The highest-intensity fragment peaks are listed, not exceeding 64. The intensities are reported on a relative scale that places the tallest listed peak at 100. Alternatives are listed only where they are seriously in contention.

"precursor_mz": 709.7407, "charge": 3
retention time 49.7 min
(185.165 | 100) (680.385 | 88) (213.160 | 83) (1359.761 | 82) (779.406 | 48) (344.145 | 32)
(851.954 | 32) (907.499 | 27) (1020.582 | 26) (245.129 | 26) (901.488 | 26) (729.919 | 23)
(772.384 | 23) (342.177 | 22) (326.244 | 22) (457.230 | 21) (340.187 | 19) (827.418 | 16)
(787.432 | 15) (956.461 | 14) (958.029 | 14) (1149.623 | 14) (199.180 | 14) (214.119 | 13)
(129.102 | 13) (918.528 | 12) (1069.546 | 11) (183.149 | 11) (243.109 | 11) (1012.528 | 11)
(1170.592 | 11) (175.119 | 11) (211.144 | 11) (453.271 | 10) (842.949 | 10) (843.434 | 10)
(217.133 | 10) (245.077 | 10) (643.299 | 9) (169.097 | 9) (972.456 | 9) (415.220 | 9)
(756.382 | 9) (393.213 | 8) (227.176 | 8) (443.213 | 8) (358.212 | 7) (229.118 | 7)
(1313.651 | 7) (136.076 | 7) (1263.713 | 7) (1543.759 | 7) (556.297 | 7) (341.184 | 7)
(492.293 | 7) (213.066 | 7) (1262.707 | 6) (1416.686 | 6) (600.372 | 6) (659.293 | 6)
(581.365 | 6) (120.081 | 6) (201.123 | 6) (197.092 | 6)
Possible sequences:
- VIIVEDVPLELKGTEGIFR | secure, 99%
Modifications: none
Molecular formula: C98H163N23O29
Calculated monoisotopic mass: 2126.1987 Da
Precursor mass error: +0.7 ppm
Intensity explained: 72%
Bond coverage: 13 of 18
Annotated peaks:
m/z 185.165: a2
m/z 680.385: y12^2+
m/z 213.160: b2
m/z 1359.761: y12
m/z 779.406: y7
m/z 344.145: int VED
m/z 851.954: y15^2+
m/z 907.499: y8
m/z 1020.582: y9
m/z 901.488: y16^2+
m/z 729.919: y13^2+
m/z 326.244: b3
m/z 457.230: int IVED
m/z 340.187: int PLE
m/z 787.432: y14^2+
m/z 958.029: y17^2+
m/z 1149.623: y10
m/z 199.180: int II-CO
m/z 183.149: int PL-CO
m/z 175.119: y1
m/z 211.144: int PL
m/z 453.271: int PLEL
m/z 842.949: y15-H2O^2+
m/z 843.434: y15-NH3^2+
m/z 245.077: int ED
m/z 227.176: int II
m/z 443.213: int VEDV
m/z 229.118: int VE
m/z 1263.713: y11 13C
m/z 492.293: y4
m/z 1262.707: y11
m/z 581.365: int PLELK
m/z 120.081: immonium F
m/z 201.123: int VE-CO
Probable second peptide in the scan: VNQIGSLTETLEAIEM(+15.99)AHR, charge 3, m/z 710.03; its peaks: b2 214.119, b3 342.177, y5 659.293, y8 972.456, y12 1416.686

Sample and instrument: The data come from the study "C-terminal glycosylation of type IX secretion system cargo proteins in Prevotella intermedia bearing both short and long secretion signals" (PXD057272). Material from Prevotella intermedia ATCC 25611 = DSM 20706 was analysed. Recorded for this sample: strain: ATCC 25611; medium: brain-heart infusion and tryptic soy broth with hemin, vitamin K and cysteine; time: 24 h growth. Proteolytic enzyme: trypsin. MS/MS acquired on Orbitrap Fusion Lumos.